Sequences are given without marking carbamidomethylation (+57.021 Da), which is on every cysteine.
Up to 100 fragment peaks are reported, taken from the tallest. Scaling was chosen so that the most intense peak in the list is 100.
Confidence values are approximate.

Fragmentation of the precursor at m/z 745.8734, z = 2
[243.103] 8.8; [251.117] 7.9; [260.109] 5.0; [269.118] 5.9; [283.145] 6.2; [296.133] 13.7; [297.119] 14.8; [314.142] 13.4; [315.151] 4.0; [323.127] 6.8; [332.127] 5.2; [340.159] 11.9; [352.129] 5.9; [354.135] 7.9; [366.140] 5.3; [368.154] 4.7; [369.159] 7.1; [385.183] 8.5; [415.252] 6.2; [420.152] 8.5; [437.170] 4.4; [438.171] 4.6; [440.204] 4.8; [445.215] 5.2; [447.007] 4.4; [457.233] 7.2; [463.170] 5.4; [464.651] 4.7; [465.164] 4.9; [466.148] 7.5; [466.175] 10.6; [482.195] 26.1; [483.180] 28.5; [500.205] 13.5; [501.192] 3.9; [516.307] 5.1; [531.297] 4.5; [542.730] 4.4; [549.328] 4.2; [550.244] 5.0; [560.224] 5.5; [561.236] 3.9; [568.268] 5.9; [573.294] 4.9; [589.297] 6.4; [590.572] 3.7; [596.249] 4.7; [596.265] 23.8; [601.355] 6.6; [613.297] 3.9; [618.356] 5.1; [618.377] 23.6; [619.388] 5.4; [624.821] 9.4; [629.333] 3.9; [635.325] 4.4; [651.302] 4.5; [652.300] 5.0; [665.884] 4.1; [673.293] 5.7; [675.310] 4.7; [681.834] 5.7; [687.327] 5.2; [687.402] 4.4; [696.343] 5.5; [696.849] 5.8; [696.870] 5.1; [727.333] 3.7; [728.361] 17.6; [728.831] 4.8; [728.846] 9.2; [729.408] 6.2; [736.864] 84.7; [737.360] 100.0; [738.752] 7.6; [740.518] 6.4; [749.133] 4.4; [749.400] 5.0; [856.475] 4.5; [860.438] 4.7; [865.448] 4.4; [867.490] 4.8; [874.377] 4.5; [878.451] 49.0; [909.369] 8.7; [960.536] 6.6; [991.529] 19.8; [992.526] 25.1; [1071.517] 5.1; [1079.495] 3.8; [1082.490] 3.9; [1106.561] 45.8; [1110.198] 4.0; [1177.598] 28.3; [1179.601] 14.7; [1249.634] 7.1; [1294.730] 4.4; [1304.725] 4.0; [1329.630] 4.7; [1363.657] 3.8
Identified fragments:
618.377 → y5
878.451 → y7
991.529 → y8
1106.561 → y9
1177.598 → y10
589.297 → y10^2+
624.821 → y11^2+
681.834 → y12^2+
243.103 → b2
314.142 → b3
385.183 → b4
500.205 → b5
613.297 → b6
601.355 → y5-17
729.408 → y6-18
860.438 → y7-18
296.133 → b3-18
297.119 → b3-17
368.154 → b4-17
482.195 → b5-18
483.180 → b5-17
596.265 → b6-17
736.864 → precursor-18^2+
737.360 → precursor-17^2+
332.127 → internal MEA
Top candidate: QNAADIMEAMLKR (prob. 0.99)
Modifications: none
Molecular formula: C61H107N19O20S2
Theoretical neutral mass: 1489.7381 Da
Precursor mass error: -3.9 ppm
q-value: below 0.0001
Precursor neutral mass: 1489.732 Da

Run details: Recorded for this sample: organism: Macaca fascicularis; material: sperm. Enzyme used for proteolysis: trypsin. Run on timsTOF Pro.